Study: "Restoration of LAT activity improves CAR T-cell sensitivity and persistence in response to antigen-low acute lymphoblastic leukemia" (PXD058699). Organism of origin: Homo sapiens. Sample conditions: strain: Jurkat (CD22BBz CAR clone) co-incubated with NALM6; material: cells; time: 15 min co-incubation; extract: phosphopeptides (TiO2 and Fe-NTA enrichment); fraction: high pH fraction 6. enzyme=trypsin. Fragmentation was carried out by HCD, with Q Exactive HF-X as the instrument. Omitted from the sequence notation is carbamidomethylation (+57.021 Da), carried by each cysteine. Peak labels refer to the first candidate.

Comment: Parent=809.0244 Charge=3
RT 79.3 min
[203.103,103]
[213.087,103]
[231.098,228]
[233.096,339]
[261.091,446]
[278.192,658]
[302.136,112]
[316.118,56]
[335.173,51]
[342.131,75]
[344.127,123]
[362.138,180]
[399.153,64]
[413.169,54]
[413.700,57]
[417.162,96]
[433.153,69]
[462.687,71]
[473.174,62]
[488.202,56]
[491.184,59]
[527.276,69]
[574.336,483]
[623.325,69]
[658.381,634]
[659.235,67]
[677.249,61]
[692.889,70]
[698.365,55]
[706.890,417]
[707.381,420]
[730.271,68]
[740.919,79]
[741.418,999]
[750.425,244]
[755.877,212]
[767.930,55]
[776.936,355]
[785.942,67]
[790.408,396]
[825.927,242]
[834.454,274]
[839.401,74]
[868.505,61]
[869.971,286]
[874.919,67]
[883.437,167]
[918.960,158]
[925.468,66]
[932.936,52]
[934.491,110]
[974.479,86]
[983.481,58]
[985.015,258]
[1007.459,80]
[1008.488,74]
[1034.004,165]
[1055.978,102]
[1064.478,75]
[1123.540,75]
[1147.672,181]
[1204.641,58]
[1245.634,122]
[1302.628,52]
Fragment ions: 278.192 y2, 868.505 y7, 1245.634 y10, 623.325 y10++, 707.381 y12++, 839.401 y14++, 874.919 y15++, 261.091 b2, 362.138 b3, 491.184 b4, 677.249 b6, 1147.672 y10-H3PO4, 574.336 y10-H3PO4++, 658.381 y12-H3PO4++, 698.365 y12-H2O++, 790.408 y14-H3PO4++, 825.927 y15-H3PO4++, 883.437 y16-H3PO4++, 918.960 y17-H3PO4++, 983.481 y18-H3PO4++, 1034.004 y19-H3PO4++, 344.127 b3-H2O, 473.174 b4-H2O, 659.235 b6-H2O, 730.271 b7-H2O, 233.096 a2, 203.103 int ET-CO, 213.087 int ET-H2O, 231.098 int ET, 302.136 int TEA, 417.162 int TEAD, 433.153 int APS[Phospho]P
Call: METEADAPS[Phospho]PAPS[Phospho]LGER[Label:13C(6)]LEPR[Label:13C(6)], firm, 99%
PTMs: phosphorylation on S9, phosphorylation on S13, a heavy SILAC label on R17 and a heavy SILAC label on R21 | Molecular formula: C82[13C]12H155N27O41P2S | Theoretical neutral mass: 2424.0472 Da | Protein match: Chromodomain-helicase-DNA-binding protein 3 (CHD3, Q12873) | Neutral mass: 2424.051 Da | Residues the ladder does not order: M1-E2, A5-D6, P8-S9, P10-A11, P12-L14, G15-E19, P20-R21